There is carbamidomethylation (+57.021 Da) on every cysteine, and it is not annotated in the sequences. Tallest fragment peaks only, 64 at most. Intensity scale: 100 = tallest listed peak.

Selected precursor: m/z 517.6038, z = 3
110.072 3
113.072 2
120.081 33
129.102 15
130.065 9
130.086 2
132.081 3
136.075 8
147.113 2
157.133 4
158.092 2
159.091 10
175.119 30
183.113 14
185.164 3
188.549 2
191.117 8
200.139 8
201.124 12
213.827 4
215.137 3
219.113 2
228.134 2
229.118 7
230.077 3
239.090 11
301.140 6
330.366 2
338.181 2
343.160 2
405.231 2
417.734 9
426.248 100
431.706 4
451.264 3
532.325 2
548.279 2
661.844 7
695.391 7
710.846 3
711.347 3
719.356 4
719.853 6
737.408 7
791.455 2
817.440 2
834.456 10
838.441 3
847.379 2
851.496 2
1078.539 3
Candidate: LDNLEDPFRLYR [high, 99%]
Modifications: none
Calculated monoisotopic mass: 1549.7889 Da
Error: +0.4 ppm
Explained intensity: 67%
Observed mass: 1549.790 Da
Order not fixed by the main ion series: E5-D6, P7-R9
Peak assignments:
110.072 3 none
113.072 2 none
120.081 33 Imm-F
129.102 15 none
130.065 9 none
130.086 2 none
132.081 3 none
136.075 8 Imm-Y
147.113 2 none
157.133 4 none
158.092 2 y1-NH3
159.091 10 none
175.119 30 y1
183.113 14 none
185.164 3 none
188.549 2 none
191.117 8 none
200.139 8 NL-CO internal
201.124 12 a2
213.827 4 none
215.137 3 none
219.113 2 none
228.134 2 NL internal
229.118 7 b2
230.077 3 DN internal
239.090 11 none
301.140 6 none
330.366 2 none
338.181 2 y2
343.160 2 b3
405.231 2 none
417.734 9 y6-NH3++
426.248 100 y6++
431.706 4 none
451.264 3 y3
532.325 2 none
548.279 2 y8++
661.844 7 y10++
695.391 7 none
710.846 3 y11-NH3++
711.347 3 y11-NH3++ 13C
719.356 4 y11++
719.853 6 y11++ 13C
737.408 7 y5-NH3
791.455 2 none
817.440 2 none
834.456 10 y6-NH3
838.441 3 none
847.379 2 none
851.496 2 y6
1078.539 3 y8-NH3

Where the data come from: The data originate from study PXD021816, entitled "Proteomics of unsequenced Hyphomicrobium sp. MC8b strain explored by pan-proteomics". The analysed material came from Hyphomicrobium sp. MC8b. Conditions of this sample: strain: MC8b; material: cells; medium: mineral minimal medium; time: exponential phase; genome: PRJEB40967. The protease here was trypsin. The spectra were recorded on Q Exactive HF.